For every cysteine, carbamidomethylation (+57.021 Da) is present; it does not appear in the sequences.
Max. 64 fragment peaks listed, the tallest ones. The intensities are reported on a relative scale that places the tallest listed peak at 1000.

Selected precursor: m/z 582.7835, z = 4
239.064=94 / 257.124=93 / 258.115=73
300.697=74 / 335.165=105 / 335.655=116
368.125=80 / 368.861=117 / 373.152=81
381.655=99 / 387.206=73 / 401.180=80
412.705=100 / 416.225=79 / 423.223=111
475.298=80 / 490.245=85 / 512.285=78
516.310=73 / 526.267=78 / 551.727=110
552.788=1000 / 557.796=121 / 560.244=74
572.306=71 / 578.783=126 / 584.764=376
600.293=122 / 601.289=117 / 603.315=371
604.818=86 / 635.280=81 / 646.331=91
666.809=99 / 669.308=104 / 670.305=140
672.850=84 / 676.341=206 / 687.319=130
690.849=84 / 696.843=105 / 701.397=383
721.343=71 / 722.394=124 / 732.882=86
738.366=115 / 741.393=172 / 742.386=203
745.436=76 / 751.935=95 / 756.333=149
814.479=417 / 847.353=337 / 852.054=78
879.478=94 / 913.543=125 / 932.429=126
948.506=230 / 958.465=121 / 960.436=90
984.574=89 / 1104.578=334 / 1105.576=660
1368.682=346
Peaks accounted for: {"y9": 1104.58, "y9²⁺": 552.79, "y9³⁺": 368.86, "y10²⁺ +T": 603.32, "y11 +Y": 1368.68, "y12²⁺ +I": 741.39, "b4": 600.29, "b5 +S": 687.32, "b6 +C": 847.35, "b7 +I": 960.44, "y11-NH3²⁺": 676.34, "y12-NH3²⁺": 732.88, "b5-H2O": 669.31, "b5-NH3": 670.31, "b5-H2O²⁺": 335.17, "b5-NH3²⁺": 335.66, "ERD internal": 401.18}
Interpretation: QRWESCIYTPEAERDFLK
Estimated confidence: good
Theoretical neutral mass: 2327.1005 Da
Precursor mass error: +1.9 ppm
Explained intensity: 39%
Stretches of unproven order: Q1-E4, P10-K18

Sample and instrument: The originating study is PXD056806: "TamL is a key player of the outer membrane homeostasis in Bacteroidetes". Source species: Flavobacterium johnsoniae. Sample conditions: medium: CYE medium. The proteins were cleaved with trypsin. The experiment used timsTOF Pro as its mass spectrometer.